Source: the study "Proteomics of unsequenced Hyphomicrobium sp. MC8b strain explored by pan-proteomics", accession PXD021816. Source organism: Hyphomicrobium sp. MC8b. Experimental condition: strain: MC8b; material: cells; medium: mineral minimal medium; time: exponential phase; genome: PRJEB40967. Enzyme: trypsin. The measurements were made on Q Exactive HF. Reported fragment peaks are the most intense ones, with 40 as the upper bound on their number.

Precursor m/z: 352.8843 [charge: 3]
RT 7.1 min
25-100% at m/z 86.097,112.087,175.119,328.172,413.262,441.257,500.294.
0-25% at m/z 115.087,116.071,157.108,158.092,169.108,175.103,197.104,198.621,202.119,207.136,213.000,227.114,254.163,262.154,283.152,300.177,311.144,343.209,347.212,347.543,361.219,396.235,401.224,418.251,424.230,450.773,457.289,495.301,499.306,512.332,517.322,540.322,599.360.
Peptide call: RGNIVVSRR
Certainty: confident, 99%
Modified residues: none; Elemental formula: C43H81N19O12; Precursor mass error: -0.1 ppm; Explained intensity: 84%; Measured neutral mass: 1055.631 Da; Order taken from the database: G2-N3, S7-R8
Ions assigned:
328.17: b3
175.12: y1
86.10: imm. L/I
413.26: y7-H2O++
441.26: b4
500.29: y4-NH3
112.09: imm. R-NH3
401.22: y3-NH3
300.18: a3
450.77: y8++
424.23: b4-NH3
157.11: y1-H2O
599.36: y5-NH3
158.09: y1-NH3
262.15: b5-NH3++
311.14: b3-NH3
517.32: y4
540.32: b5
418.25: y3
347.21: precursor-NH3+++
512.33: a5
197.10: b2-NH3
499.31: y4-H2O
343.21: int VSR